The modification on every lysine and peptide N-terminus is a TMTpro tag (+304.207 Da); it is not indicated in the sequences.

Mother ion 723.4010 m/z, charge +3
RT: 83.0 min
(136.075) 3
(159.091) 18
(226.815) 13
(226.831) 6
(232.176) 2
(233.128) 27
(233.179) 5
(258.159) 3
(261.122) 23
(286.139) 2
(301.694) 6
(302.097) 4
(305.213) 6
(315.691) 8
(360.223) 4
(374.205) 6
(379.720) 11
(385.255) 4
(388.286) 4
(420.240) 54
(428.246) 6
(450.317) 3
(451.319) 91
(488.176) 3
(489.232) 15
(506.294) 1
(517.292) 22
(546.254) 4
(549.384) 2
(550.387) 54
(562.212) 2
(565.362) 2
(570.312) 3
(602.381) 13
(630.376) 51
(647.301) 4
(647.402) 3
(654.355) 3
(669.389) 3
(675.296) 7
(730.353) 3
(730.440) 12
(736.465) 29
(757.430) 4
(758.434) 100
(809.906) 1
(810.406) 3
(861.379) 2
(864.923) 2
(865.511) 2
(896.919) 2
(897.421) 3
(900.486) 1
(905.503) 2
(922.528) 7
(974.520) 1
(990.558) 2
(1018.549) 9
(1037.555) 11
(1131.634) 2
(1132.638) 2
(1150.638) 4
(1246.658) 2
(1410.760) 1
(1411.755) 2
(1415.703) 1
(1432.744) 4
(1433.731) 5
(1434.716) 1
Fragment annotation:
* 451.32 = y1
* 550.39 = y2
* 736.47 = y3
* 865.51 = y4
* 922.53 = y5
* 1037.56 = y6
* 1150.64 = y7
* 1410.76 = y9
* 420.24 = b1
* 517.29 = b2
* 630.38 = b3
* 758.43 = b4
* 1018.55 = b6
* 1131.63 = b7
* 1246.66 = b8
* 360.22 = y3-NH3++
* 905.50 = y5-NH3
* 1132.64 = y7-H2O
* 1415.70 = b10-NH3
* 602.38 = a3
* 730.44 = a4
* 990.56 = a6
* 233.13 = internal PY-CO
* 261.12 = internal PY
* 286.14 = internal IDG
* 302.10 = internal DGE
* 374.21 = internal PYI
* 488.18 = internal DGEW
* 489.23 = internal PYID
* 546.25 = internal PYIDG
* 675.30 = internal PYIDGE
* 136.08 = immonium Y
* 159.09 = immonium W
* 305.21 = tag ion
* 1411.76 = y9 M+1
ID: DPIQPYIDGEWVK
Chance of being right: 99%
Elemental formula: C89[13C]14H156N18[15N]4O28 | Explained intensity: 82% | Measured neutral mass: 2167.181 Da

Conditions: Enzymatic digestion was performed using trypsin. For these measurements the instrument was Orbitrap Fusion Lumos.